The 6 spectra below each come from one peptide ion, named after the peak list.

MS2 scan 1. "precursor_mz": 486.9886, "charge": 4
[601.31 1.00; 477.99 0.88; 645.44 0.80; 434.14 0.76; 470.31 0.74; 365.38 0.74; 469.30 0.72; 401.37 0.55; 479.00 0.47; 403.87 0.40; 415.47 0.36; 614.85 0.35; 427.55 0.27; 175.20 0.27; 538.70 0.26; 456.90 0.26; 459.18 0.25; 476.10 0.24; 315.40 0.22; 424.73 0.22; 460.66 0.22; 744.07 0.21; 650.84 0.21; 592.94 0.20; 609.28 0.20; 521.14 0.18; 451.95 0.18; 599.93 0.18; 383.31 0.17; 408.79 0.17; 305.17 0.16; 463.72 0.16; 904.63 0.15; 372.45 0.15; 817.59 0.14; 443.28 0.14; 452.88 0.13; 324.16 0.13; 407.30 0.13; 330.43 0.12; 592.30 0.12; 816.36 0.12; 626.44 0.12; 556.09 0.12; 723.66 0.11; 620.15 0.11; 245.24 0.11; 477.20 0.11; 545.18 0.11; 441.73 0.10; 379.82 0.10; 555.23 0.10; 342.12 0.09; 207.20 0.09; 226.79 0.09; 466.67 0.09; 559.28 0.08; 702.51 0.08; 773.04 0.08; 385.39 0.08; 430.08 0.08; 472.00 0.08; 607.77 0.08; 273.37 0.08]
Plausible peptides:
- VAHHGELAPEC[Carbamidomethyl]VSTYFK (probable, 90%)
Molecular formula: C87H129N23O26S
Share of listed intensity explained: 21%
Measured neutral mass: 1943.925 Da
Order not fixed by the main ion series: V1-E10, S13-T14, Y15-K17
Annotation: 372.45 = b7^2 or y6^2; 401.37 = b11^3; 434.14 = b12^3; 456.90 = y3; 521.14 = b10^2; 601.31 = y10^2 or b11^2; 650.84 = b12^2; 744.07 = y6 or b7

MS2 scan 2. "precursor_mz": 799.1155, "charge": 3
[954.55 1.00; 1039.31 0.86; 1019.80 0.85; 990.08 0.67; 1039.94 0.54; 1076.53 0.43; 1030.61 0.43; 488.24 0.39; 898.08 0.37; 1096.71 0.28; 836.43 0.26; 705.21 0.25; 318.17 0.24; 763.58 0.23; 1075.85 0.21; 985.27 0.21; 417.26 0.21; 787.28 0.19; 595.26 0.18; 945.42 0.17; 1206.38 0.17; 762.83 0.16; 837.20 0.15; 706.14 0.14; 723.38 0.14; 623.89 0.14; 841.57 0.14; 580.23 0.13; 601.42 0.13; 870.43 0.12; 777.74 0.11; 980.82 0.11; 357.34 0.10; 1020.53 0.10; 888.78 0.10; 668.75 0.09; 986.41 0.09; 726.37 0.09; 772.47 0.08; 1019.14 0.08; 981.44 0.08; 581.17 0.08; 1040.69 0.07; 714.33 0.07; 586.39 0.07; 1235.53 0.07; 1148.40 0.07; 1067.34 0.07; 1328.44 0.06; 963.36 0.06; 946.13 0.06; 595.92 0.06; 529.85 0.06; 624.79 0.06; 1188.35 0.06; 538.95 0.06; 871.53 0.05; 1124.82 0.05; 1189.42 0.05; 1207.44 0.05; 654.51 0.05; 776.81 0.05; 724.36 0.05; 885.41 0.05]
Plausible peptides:
- GSPPKIPGGATLIFDTELIAVNGK (confident, 99%)
Molecular formula: C109H179N27O33
Share of listed intensity explained: 53%
Measured neutral mass: 2394.325 Da
Order not fixed by the main ion series: G1-I6, P7-T11, G23-K24
Annotation: 318.17 = y3; 417.26 = y4; 488.24 = y5; 529.85 = b12-18^2; 538.95 = b12^2; 580.23 = b6; 586.39 = b13-18^2; 595.26 = b13^2; 601.42 = y6; 668.75 = b14^2; 714.33 = y7; 726.37 = b15^2; 776.81 = b16^2; 841.57 = b17^2; 898.08 = b18^2; 945.42 = b11-18 or b19-18^2; 954.55 = b19^2; 963.36 = b11; 990.08 = b20^2; 1020.53 = y20-17^2 or y20-18^2; 1030.61 = b21-18^2; 1039.31 = b21^2; 1076.53 = b12; 1096.71 = b22^2

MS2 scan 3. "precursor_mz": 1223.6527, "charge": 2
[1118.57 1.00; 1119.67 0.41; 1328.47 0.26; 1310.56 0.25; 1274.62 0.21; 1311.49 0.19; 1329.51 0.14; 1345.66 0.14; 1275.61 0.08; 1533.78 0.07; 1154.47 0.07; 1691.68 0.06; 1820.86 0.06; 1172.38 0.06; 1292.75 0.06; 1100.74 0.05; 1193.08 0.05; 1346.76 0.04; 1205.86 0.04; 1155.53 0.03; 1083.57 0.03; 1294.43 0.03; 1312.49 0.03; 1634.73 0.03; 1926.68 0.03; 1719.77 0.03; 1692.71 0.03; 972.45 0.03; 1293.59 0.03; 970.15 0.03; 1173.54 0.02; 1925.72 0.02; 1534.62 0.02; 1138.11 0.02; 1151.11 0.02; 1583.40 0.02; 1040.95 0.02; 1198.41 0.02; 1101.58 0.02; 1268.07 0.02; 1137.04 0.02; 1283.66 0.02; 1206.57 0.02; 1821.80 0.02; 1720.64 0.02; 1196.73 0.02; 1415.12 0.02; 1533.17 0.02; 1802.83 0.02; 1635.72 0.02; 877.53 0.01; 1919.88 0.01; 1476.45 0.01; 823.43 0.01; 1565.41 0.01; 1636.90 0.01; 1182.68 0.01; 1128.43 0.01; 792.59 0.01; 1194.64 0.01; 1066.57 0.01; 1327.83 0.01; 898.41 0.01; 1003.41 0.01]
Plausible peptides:
- LSLVNVEGTGMAGVPGTASAIFGAVK (confident, 99%)
Molecular formula: C108H180N28O34S
Share of listed intensity explained: 78%
Measured neutral mass: 2445.291 Da
Order not fixed by the main ion series: L1-V6, G10-M11, G13-V14, P15-K26
Annotation: 1083.57 = b11-18; 1118.57 = y12; 1119.67 = y12 M+1; 1154.47 = b12-18; 1172.38 = b12; 1173.54 = b12 M+1; 1274.62 = y14; 1275.61 = y14 M+1; 1310.56 = b14-18; 1311.49 = b14-18 M+1; 1328.47 = b14; 1329.51 = b14 M+1; 1345.66 = y15; 1346.76 = y15 M+1; 1533.78 = y17; 1534.62 = y17 M+1; 1634.73 = y18; 1635.72 = y18 M+1; 1691.68 = y19; 1692.71 = y19 M+1; 1820.86 = y20; 1821.80 = y20 M+1

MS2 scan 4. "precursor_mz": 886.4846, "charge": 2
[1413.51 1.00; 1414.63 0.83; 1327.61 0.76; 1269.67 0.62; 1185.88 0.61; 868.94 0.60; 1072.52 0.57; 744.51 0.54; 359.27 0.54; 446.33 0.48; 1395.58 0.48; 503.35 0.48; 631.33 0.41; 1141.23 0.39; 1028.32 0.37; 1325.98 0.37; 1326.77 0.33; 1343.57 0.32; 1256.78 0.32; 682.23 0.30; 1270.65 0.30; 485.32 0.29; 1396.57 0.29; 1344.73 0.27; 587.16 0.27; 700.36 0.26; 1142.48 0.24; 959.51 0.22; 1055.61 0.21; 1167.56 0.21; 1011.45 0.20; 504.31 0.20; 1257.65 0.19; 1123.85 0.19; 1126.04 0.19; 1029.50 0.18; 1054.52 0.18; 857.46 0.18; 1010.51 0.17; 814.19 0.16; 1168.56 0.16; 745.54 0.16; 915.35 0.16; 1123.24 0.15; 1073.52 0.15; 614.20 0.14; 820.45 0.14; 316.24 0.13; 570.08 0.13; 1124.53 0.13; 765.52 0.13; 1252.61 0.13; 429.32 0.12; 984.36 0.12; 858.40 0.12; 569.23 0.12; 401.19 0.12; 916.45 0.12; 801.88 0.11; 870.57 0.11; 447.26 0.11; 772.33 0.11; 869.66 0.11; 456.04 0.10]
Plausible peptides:
- MLAISALNTLLQGSPDK (confident, 99%)
Molecular formula: C77H134N20O25S
Share of listed intensity explained: 53%
Measured neutral mass: 1770.955 Da
Order not fixed by the main ion series: M1-A3, N8-T9, P15-K17
Annotation: 316.24 = b3; 359.27 = y3; 401.19 = a4; 429.32 = b4; 446.33 = y4; 447.26 = y4 M+1; 485.32 = y5-18; 503.35 = y5; 504.31 = y5 M+1; 569.23 = b6-18; 587.16 = b6; 631.33 = y6; 700.36 = b7; 744.51 = y7; 745.54 = y7 M+1; 857.46 = y8; 858.40 = y8 M+1; 915.35 = b9; 1010.51 = b10-18; 1011.45 = b10-17; 1054.52 = y10-18; 1055.61 = y10-17; 1072.52 = y10; 1073.52 = y10 M+1; 1124.53 = b11-17; 1167.56 = y11-18; 1168.56 = y11-18 M+1; 1185.88 = y11; 1252.61 = b12-17; 1256.78 = y12; 1257.65 = y12 M+1; 1269.67 = b12; 1270.65 = b12 M+1; 1343.57 = y13; 1344.73 = y13 M+1

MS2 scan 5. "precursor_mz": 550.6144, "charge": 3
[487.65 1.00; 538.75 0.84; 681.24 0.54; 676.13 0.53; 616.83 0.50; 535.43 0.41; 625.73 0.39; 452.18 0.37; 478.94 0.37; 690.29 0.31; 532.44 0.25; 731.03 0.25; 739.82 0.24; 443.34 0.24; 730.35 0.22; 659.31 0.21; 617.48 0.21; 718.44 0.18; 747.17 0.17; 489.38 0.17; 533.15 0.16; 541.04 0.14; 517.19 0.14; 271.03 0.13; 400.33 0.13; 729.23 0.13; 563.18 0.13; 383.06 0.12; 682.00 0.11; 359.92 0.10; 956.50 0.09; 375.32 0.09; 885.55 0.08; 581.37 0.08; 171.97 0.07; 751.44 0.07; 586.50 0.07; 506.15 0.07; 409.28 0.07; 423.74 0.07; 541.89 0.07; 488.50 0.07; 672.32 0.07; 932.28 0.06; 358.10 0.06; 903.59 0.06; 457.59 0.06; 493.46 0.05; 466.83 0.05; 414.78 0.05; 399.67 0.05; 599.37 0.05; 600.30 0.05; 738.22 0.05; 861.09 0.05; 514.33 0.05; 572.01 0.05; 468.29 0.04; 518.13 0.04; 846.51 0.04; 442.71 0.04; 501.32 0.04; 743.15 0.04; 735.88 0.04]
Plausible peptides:
- GNVEYIAGGATQNSIR (confident, 99%)
Molecular formula: C69H112N22O25
Share of listed intensity explained: 57%
Measured neutral mass: 1648.821 Da
Order not fixed by the main ion series: G1-N2, G9-A10, S14-R16
Annotation: 359.92 = y6^2; 375.32 = y3; 383.06 = b4-17; 400.33 = b4; 423.74 = y8^2; 443.34 = y9-18^2; 452.18 = y9^2; 466.83 = b10^2; 478.94 = y10-18^2; 487.65 = y10^2; 489.38 = y4; 517.19 = b11^2; 563.18 = b5; 581.37 = b12^2; 599.37 = y5-18; 617.48 = y5; 625.73 = y12^2; 659.31 = b6-17; 676.13 = b6; 690.29 = y13^2; 718.44 = y6; 730.35 = b7-17; 731.03 = y14-18^2; 739.82 = y14^2; 747.17 = b7; 846.51 = y8; 885.55 = y9-18; 903.59 = y9; 956.50 = y10-18

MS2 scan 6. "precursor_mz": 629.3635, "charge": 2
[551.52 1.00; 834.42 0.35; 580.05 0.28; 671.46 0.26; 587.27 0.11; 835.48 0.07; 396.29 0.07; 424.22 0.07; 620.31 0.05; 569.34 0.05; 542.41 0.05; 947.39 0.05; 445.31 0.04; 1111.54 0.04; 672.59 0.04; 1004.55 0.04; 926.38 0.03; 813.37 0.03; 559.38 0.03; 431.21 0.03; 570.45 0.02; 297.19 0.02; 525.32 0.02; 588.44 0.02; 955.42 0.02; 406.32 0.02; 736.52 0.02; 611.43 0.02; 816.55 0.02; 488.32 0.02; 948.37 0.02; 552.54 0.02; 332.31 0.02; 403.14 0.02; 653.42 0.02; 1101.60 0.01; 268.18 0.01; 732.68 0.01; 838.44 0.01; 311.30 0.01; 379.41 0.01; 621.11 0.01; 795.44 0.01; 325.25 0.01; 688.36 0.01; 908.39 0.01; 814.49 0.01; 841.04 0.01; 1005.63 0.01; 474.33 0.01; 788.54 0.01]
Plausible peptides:
- VGPGLYPEIGKK (confident, 99%)
Molecular formula: C59H96N14O16
Share of listed intensity explained: 88%
Measured neutral mass: 1256.712 Da
Order not fixed by the main ion series: P7-E8, G10-K11
Annotation: 396.29 = a5; 406.32 = b5-18; 424.22 = b5; 445.31 = y4; 542.41 = y10-18^2; 551.52 = y10^2; 559.38 = a6; 569.34 = b6-18; 570.45 = b6-18 M+1; 580.05 = y11^2; 587.27 = b6; 588.44 = b6 M+1; 620.31 = parent-18^2; 671.46 = y6; 672.59 = y6 M+1; 813.37 = b8; 814.49 = b8 M+1; 834.42 = y7; 835.48 = y7 M+1; 926.38 = b9; 947.39 = y8; 948.37 = y8 M+1; 955.42 = a10; 1004.55 = y9; 1005.63 = y9 M+1; 1111.54 = b11

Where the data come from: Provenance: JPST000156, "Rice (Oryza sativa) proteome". The sample comes from Oryza sativa. Tryptic digests of cultured rice cell proteins, optionally fractionated by SCX or IEF; nanoLC-MS/MS on an LTQ Orbitrap hybrid ion trap-orbitrap. Cleaved with trypsin. Acquisition instrument: LTQ Orbitrap. Fragment tolerance: 0.5 m/z.